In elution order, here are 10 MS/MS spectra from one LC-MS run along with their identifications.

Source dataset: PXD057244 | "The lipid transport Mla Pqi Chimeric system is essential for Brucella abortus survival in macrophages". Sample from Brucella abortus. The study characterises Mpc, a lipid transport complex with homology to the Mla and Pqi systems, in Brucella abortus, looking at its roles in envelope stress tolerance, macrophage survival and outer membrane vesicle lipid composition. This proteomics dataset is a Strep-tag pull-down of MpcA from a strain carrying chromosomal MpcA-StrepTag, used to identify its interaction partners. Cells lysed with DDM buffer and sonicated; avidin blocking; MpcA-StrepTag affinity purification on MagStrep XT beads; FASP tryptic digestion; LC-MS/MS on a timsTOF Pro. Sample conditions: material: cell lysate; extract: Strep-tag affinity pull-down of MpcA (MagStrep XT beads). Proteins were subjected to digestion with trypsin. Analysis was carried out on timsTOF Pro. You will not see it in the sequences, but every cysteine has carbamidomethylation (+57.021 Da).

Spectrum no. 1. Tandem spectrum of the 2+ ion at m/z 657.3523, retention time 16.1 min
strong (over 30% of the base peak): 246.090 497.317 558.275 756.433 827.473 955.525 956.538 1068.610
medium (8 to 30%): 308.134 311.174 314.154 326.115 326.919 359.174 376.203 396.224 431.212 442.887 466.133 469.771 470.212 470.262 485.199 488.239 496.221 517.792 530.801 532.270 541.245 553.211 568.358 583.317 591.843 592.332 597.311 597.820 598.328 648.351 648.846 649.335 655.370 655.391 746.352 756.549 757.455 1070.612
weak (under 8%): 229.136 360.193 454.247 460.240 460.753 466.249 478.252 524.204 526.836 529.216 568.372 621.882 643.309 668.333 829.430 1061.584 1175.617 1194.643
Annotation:
| m/z | ion |
|---|---|
| 497.317 | y_4+ |
| 568.358 | y_5+ +A |
| 655.391 | y_6+ +S |
| 756.433 | y_7+ +T |
| 827.473 | y_8+ +A |
| 955.525 | y_9+ +Q |
| 1068.610 | y_10+ +I |
| 591.843 | y_11++ +N |
| 246.090 | b_2+ +MN |
| 359.174 | b_3+ +I |
| 558.275 | b_5+ +QA |
| 746.352 | b_7+ +TS |
| 583.317 | y_11-NH3++ |
| 470.212 | b_4-NH3+ |
| 541.245 | b_5-NH3+ |
| 648.351 | p-H2O++ |
| 648.846 | p-NH3++ |
Candidate: MNIQATSAPKPR
Conf.: 99%
Molecular formula: C55H96N18O17S
Bond coverage: 8 of 11
Protein: SUF system FeS cluster assembly SufBD core domain-containing protein (BruAb1_0942, Q57DH8)
Position in protein: 1-12
Protein's organism: Brucella abortus
Observed mass: 1312.690 Da

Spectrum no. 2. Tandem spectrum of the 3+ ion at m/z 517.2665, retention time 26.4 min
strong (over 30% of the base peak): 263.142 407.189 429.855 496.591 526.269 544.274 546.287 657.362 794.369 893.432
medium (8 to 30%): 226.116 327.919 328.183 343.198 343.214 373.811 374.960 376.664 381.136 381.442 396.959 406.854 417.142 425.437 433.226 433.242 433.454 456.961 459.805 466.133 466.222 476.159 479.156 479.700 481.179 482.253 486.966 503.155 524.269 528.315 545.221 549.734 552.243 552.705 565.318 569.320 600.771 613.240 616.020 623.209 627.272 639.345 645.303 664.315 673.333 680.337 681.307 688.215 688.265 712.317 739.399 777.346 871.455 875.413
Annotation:
| m/z | ion |
|---|---|
| 794.369 | y_7+ |
| 893.432 | y_8+ +V |
| 544.274 | b_5+ |
| 657.362 | b_6+ +L |
| 871.455 | b_8+ +VD |
| 777.346 | y_7-NH3+ |
| 526.269 | b_5-H2O+ |
| 639.345 | b_6-H2O+ |
| 739.399 | b_7-NH3+ |
| 569.320 | b_11-H2O++ |
| 343.198 | int VDK |
Candidate: KQASELVDKVGFDN
Conf.: 90%
Molecular formula: C67H108N18O24
Bond coverage: 4 of 13
Protein: Iron compound ABC transporter, periplasmic iron compound-binding protein, hypothetical (BruAb2_0530, Q578I6)
Position in protein: 326-339
Protein's organism: Brucella abortus
Observed mass: 1548.778 Da

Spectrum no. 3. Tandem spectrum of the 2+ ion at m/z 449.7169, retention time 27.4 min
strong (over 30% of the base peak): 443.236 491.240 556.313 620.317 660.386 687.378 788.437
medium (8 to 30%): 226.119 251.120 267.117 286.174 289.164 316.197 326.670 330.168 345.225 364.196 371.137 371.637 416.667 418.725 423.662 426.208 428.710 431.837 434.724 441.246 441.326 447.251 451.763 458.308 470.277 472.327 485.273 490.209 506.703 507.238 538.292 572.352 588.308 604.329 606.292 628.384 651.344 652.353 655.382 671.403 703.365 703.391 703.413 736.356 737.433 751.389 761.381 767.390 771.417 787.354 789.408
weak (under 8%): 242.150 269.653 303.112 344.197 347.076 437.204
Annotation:
| m/z | ion |
|---|---|
| 289.164 | y_2+ +NR |
| 507.238 | y_4+ +AM[+15.9949] |
| 620.317 | y_5+ +I |
| 767.390 | y_6+ +F |
| 443.236 | y_4-CH4SO+ |
| 490.209 | y_4-NH3+ |
| 703.391 | y_6-CH4SO+ |
| 251.120 | a_2+ |
Candidate: MFIAM[+15.9949]NR
Conf.: 95%
Molecular formula: C38H63N11O10S2
Bond coverage: 4 of 6
Protein: ABM domain-containing protein (BruAb2_0661, Q577W3)
Position in protein: 1-7
Protein's organism: Brucella abortus
Observed mass: 897.419 Da

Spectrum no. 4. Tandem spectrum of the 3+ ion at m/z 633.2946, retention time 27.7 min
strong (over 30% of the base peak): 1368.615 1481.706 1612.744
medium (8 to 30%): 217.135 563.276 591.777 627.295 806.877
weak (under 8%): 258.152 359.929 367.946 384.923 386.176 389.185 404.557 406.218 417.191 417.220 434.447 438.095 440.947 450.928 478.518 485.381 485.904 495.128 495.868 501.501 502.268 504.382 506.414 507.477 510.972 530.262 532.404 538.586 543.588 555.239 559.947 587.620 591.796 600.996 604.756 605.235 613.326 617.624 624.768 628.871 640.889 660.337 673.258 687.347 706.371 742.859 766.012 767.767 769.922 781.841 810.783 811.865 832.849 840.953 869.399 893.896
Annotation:
| m/z | ion |
|---|---|
| 563.276 | y_9++ |
| 591.777 | y_10++ +G |
| 627.295 | y_11++ +A |
| 1368.615 | y_12+ +D |
| 1481.706 | y_13+ +I |
| 1612.744 | y_14+ +M |
| 806.877 | y_14++ |
| 530.262 | b_5+ |
| 869.399 | b_9-H2O+ |
| 502.268 | a_5+ |
Candidate: GDIMIDAGNSDYRDTVR
Conf.: 90%
Molecular formula: C77H124N24O30S
Bond coverage: 6 of 16
Protein: 6-phosphogluconate dehydrogenase, decarboxylating (gnd, Q579X5)
Position in protein: 96-112
Protein's organism: Brucella abortus
Observed mass: 1896.862 Da

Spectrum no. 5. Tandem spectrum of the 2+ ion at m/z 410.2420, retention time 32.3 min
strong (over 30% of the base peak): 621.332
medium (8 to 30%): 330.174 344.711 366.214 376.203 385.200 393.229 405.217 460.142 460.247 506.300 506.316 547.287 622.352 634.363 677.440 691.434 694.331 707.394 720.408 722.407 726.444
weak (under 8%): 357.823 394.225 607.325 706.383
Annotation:
| m/z | ion |
|---|---|
| 393.229 | y_3+ +FAR |
| 506.316 | y_4+ +I |
| 621.332 | y_5+ +D |
| 720.408 | y_6+ +V |
| 376.203 | y_3-NH3+ |
Candidate: VVDIFAR
Conf.: 98%
Molecular formula: C38H62N10O10
Bond coverage: 4 of 6
Protein: GTP cyclohydrolase 1 (folE, Q57D61)
Position in protein: 134-140
Protein's organism: Brucella abortus
Observed mass: 818.469 Da

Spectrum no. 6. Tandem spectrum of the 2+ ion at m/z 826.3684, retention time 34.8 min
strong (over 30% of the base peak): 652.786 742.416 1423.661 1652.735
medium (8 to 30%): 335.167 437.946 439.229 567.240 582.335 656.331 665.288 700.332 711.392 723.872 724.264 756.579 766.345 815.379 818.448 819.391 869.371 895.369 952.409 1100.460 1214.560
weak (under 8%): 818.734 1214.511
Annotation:
| m/z | ion |
|---|---|
| 665.288 | y_5+ |
| 766.345 | y_6+ +T |
| 952.409 | y_8+ +DA |
| 1423.661 | y_12+ |
| 439.229 | b_4+ |
| 700.332 | b_6+ +NF |
| 815.379 | b_7+ +D |
| 869.371 | b_8-NH3+ |
Candidate: NNPLNFDATPDDYR
Conf.: 90%
Molecular formula: C71H102N20O26
Bond coverage: 6 of 13
Protein: Hypothetical oxidoreductase (BruAb2_0263, Q579I6)
Position in protein: 194-207
Protein's organism: Brucella abortus
Observed mass: 1650.722 Da

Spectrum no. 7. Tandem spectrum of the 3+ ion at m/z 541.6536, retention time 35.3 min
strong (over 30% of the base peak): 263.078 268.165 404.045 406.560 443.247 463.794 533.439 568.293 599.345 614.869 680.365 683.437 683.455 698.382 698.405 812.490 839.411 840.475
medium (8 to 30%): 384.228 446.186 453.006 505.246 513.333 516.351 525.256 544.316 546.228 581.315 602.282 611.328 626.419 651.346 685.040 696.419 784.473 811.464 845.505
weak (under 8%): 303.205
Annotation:
| m/z | ion |
|---|---|
| 303.205 | y_3+ +GVK |
| 513.333 | y_5+ +PL |
| 626.419 | y_6+ +I |
| 683.437 | y_7+ +G |
| 812.490 | y_8+ +E |
| 698.382 | b_8+ |
| 811.464 | b_9+ +L |
| 680.365 | b_8-H2O+ |
| 268.165 | int GIP |
Candidate: IAKGEAGALEGIPLGVK
Conf.: 90%
Molecular formula: C73H127N19O22
Bond coverage: 6 of 16
Protein: Glutamyl-tRNA(Gln) amidotransferase subunit A (gatA, Q577Z3)
Position in protein: 63-79
Protein's organism: Brucella abortus
Observed mass: 1621.939 Da

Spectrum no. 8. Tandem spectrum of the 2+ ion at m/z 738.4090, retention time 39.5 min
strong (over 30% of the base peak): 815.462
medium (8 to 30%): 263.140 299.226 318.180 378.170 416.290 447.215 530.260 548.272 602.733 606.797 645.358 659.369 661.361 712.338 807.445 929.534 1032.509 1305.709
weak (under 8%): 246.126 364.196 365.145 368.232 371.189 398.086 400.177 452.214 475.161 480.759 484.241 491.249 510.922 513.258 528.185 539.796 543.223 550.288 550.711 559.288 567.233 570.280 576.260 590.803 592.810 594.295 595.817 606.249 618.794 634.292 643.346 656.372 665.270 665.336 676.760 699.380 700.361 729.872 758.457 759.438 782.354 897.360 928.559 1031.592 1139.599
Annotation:
| m/z | ion |
|---|---|
| 416.290 | y_4+ |
| 659.369 | y_6+ +QD |
| 815.462 | y_8+ +GV |
| 928.559 | y_9+ +L |
| 1305.709 | y_12+ +FET |
| 318.180 | b_3+ +AVF |
| 548.272 | b_5+ +ET |
| 661.361 | b_6+ +L |
| 530.260 | b_5-H2O+ |
| 643.346 | b_6-H2O+ |
| 700.361 | b_7-H2O+ |
| 491.249 | int FETL |
Candidate: AVFETLGVQDVVAK
Conf.: 90%
Molecular formula: C67H110N16O21
Bond coverage: 6 of 13
Protein: Small ribosomal subunit protein uS5 (rpsE, Q57CS5)
Position in protein: 123-136
Protein's organism: Brucella abortus
Observed mass: 1474.803 Da

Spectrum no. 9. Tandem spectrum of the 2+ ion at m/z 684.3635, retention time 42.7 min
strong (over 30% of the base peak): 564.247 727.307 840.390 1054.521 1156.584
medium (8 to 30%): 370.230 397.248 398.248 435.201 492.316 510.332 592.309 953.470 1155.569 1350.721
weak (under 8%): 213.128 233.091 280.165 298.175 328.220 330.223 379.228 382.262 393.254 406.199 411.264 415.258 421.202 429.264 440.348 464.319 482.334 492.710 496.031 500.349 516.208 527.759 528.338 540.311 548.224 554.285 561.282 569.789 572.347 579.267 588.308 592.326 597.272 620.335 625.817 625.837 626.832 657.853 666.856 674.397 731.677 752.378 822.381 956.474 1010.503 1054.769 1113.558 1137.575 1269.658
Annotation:
| m/z | ion |
|---|---|
| 435.201 | y_3+ +MER |
| 564.247 | y_4+ +E |
| 727.307 | y_5+ +Y |
| 840.390 | y_6+ +L |
| 953.470 | y_7+ +L |
| 1054.521 | y_8+ +T |
| 527.759 | y_8++ |
| 1155.569 | y_9+ +T |
| 415.258 | b_4+ |
| 528.338 | b_5+ +L |
| 822.381 | y_6-H2O+ |
| 397.248 | b_4-H2O+ |
| 510.332 | b_5-H2O+ |
| 328.220 | int TLL |
| 406.199 | int LYE |
Candidate: VLTTLLYEMER
Conf.: 99%
Molecular formula: C61H102N14O19S
Bond coverage: 7 of 10
Protein: Beta-ketothiolase (phbA-1, Q57BB0)
Position in protein: 359-369
Protein's organism: Brucella abortus
Observed mass: 1366.712 Da

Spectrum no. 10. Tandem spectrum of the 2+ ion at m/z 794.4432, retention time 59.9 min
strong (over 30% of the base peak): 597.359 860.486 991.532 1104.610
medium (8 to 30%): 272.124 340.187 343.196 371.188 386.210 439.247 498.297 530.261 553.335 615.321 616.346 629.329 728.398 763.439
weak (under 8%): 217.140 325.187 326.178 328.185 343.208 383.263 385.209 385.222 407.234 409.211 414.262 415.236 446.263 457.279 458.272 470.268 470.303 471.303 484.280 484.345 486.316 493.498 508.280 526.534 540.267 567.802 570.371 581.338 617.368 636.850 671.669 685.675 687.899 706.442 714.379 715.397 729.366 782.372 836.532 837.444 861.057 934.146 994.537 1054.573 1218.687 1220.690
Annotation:
| m/z | ion |
|---|---|
| 446.263 | y_4+ |
| 763.439 | y_7+ +FGL |
| 860.486 | y_8+ +P |
| 991.532 | y_9+ +M |
| 1104.610 | y_10+ +L |
| 272.124 | b_3+ +VDG |
| 371.188 | b_4+ +V |
| 484.280 | b_5+ +L |
| 597.359 | b_6+ +L |
| 728.398 | b_7+ +M |
| 343.196 | a_4+ |
| 383.263 | int GVLL |
| 385.209 | int DGVL |
| 415.236 | int PFGL |
| 530.261 | int PFGLD |
Candidate: VDGVLLMPFGLDLAK
Conf.: 99%
Molecular formula: C74H122N16O20S
Bond coverage: 7 of 14
Protein: Invasion protein B homolog BruAb1_0366 (BruAb1_0366, Q57F20)
Position in protein: 81-95
Protein's organism: Brucella abortus
Observed mass: 1586.872 Da